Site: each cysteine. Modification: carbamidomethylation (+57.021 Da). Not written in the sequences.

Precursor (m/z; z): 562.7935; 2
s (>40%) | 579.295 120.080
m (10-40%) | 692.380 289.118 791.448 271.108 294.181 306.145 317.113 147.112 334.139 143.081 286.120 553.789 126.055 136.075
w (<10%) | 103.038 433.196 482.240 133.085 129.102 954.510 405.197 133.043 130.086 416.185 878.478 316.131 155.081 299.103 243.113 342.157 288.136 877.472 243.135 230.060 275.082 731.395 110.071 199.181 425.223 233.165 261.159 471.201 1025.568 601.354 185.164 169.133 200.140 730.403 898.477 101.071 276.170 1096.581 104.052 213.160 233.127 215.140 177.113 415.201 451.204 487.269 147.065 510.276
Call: [Acetyl]-QYVIPGMFK - 99%
Mods: acetylation on the N-terminus
Share of listed intensity explained: 67%
Organism: Homo sapiens
Neutral mass: 1123.572 Da
Order taken from the database: none
Explained peaks: 101.071 [imm. Q] | 104.052 [imm. M] | 120.080 [imm. F] | 129.102 [y1-H2O] | 130.086 [y1-NH3] | 136.075 [imm. Y] | 143.081 [a1] | 147.112 [y1] | 155.081 [int(PG)] | 185.164 [int(VI-CO)] | 213.160 [int(VI)] | 276.170 [y2-H2O] | 286.120 [int(PGM)] | 294.181 [y2] | 306.145 [a2] | 316.131 [b2-H2O] | 317.113 [b2-NH3] | 334.139 [b2] | 415.201 [b3-H2O] | 416.185 [b3-NH3] | 425.223 [y3] | 482.240 [y4] | 553.789 [parent-H2O^2] | 579.295 [y5] | 692.380 [y6] | 791.448 [y7] | 954.510 [y8]

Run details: Source organism: Homo sapiens. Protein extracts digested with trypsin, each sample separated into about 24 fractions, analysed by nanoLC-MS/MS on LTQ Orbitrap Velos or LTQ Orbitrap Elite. The protein sample was treated with trypsin for digestion. MS/MS fragmentation: HCD.